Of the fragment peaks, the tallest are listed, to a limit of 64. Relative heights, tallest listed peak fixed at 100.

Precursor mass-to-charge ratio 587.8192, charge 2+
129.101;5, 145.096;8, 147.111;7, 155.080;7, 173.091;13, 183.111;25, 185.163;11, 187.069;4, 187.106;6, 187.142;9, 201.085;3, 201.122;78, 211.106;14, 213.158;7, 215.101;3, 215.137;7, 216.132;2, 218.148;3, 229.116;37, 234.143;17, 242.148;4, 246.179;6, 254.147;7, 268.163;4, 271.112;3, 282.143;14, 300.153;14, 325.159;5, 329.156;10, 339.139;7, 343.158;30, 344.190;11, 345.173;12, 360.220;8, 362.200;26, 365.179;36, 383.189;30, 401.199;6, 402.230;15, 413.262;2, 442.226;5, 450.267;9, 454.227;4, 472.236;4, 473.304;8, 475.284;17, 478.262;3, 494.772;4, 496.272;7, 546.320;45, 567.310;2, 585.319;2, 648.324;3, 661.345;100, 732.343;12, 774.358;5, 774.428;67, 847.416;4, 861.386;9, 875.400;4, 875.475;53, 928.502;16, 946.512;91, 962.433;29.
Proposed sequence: EVATLDALQSK
Posterior probability: 0.99
PTMs: none | Precursor mass error: -0.2 ppm | Matched intensity: 71%
Labelled peaks: 147.111 y1+ | 234.143 y2+ | 362.200 y3+ | 475.284 y4+ | 546.320 y5+ | 661.345 y6+ | 774.428 y7+ | 875.475 y8+ | 946.512 y9+ | 229.116 b2+ | 300.153 b3+ | 401.199 b4+ | 129.101 y1-H2O+ | 216.132 y2-H2O+ | 344.190 y3-H2O+ | 345.173 y3-NH3+ | 928.502 y9-H2O+ | 211.106 b2-H2O+ | 282.143 b3-H2O+ | 383.189 b4-H2O+ | 496.272 b5-H2O+ | 201.122 a2+ | 145.096 int(AT-CO) | 155.080 int(AT-H2O) | 173.091 int(AT) | 187.069 int(DA) | 187.142 int(TL-CO) | 215.137 int(TL) | 242.148 int(LQ)

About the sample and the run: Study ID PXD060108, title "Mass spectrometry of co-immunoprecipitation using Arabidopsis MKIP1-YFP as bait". The material is from Arabidopsis thaliana. Sample details: strain: Col-0; extract: anti-YFP co-immunoprecipitate. Proteolysis was carried out with trypsin. The spectra were recorded on Q Exactive. Where isotope peaks gave a fragment's charge, it was converted to its singly charged m/z.